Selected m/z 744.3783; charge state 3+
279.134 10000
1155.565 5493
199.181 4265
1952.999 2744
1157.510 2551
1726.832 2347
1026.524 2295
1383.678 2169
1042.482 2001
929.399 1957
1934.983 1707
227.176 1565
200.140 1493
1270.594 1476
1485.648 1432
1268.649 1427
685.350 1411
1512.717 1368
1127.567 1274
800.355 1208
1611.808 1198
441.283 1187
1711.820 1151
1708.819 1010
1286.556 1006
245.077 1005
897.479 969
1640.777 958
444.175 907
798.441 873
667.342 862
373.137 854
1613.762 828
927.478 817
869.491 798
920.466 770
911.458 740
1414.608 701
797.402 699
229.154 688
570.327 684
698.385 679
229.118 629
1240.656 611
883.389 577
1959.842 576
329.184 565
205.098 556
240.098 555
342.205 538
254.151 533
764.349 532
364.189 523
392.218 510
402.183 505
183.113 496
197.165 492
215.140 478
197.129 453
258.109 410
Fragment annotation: 279.13 = y2 +PY, 392.22 = y3 +L, 227.18 = b2 +IL, 342.21 = b3 +D, 698.39 = b6 +AER, 897.48 = b8 +QA, 1026.52 = b9 +E, 1155.57 = b10 +E, 1268.65 = b11 +L, 1383.68 = b12 +D, 1512.72 = b13 +E, 1640.78 = b14 +Q, 1711.82 = b15 +A, 920.47 = b16^2 +K, 1953.00 = b17 +L, 911.46 = b16-H2O^2, 1934.98 = b17-H2O, 199.18 = a2, 869.49 = a8, 1127.57 = a10, 1240.66 = a11, 200.14 = internal AK, 229.12 = internal LD, 240.10 = internal EQ-H2O, 245.08 = internal DE, 258.11 = internal EQ, 373.14 = internal DEQ, 441.28 = internal QAKL, 444.18 = internal DEQA
Ranking:
1) ILDAERQAEELDEQAKLPY (very high)
PTMs: none | Monoisotopic mass: 2230.1117 Da | Precursor error: +0.6 ppm | Explained intensity: 62% | Organism: Caenorhabditis elegans | Order not fixed by the main ion series: A4-R6, Q7-A8, P18-Y19

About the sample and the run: Sample origin: Caenorhabditis elegans. Sample conditions: strain: syp-4::ha(ie29); gfp::cosa-1(meIs8); genotype: HA-tagged SYP-4, GFP-tagged COSA-1; material: meiotic nuclei from germline; time: young adult (48 hours after L1); medium: peptone-enriched nematode growth medium with E. coli OP50; treatment: bait: anti-HA antibody (SYP-4::HA); extract: anti-HA immunoprecipitation, in-gel digestion. Digestion: chymotrypsin.